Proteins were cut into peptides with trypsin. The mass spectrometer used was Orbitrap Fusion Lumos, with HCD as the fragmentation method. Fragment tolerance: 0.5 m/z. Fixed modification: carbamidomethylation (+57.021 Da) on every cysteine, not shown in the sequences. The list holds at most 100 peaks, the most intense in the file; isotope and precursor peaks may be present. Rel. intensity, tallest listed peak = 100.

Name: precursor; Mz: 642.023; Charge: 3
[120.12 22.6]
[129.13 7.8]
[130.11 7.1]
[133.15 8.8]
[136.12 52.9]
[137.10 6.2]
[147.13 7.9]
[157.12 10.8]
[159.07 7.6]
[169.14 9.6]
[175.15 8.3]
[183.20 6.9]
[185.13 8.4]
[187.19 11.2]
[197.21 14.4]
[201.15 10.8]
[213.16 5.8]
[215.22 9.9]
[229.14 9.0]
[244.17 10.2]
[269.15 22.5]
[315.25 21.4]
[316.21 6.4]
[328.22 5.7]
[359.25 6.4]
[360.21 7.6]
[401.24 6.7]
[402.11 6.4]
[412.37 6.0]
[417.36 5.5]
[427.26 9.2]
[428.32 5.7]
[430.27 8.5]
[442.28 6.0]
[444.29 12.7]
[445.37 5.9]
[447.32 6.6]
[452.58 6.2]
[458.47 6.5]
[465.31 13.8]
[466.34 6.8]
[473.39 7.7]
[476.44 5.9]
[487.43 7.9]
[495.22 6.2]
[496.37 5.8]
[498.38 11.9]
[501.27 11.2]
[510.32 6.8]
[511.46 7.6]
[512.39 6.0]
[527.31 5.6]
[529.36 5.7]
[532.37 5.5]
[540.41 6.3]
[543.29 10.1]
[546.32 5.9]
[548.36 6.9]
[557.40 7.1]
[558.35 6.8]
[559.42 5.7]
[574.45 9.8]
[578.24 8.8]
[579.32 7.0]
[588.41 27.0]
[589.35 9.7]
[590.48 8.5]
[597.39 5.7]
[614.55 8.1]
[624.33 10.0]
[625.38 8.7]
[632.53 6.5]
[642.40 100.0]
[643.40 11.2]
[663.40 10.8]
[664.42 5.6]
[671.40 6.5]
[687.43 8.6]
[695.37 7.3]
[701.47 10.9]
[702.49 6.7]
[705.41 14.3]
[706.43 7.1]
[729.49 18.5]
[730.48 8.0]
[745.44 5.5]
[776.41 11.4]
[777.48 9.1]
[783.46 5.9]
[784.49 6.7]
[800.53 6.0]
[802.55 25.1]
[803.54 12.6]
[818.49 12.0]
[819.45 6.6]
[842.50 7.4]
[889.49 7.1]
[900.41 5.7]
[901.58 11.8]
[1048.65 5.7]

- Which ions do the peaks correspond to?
  175.15 y1 +R | 359.25 y3 +AI | 487.43 y4 +Q | 588.41 y5 +T | 701.47 y6 +I | 802.55 y7 +T | 901.58 y8 +V | 1048.65 y9 +F | 185.13 b2 +AL | 783.46 b14++ | 695.37 b7-H2O | 157.12 a2 or y1-H2O | 244.17 a3 or y4++ | 120.12 imm. F | 136.12 imm. Y | 589.35 y5 M+1 | 803.54 y7 M+1

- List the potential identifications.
  ALSLNDVYFVTITQAIR, 0.99

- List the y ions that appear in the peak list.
  y1, y3, y4, y5, y6, y7, y8 and y9.

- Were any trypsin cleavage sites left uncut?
  Zero.

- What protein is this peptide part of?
  NodB homology domain-containing protein (A0A913WZ03), residues 304 to 320.

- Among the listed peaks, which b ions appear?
  b2 and b14.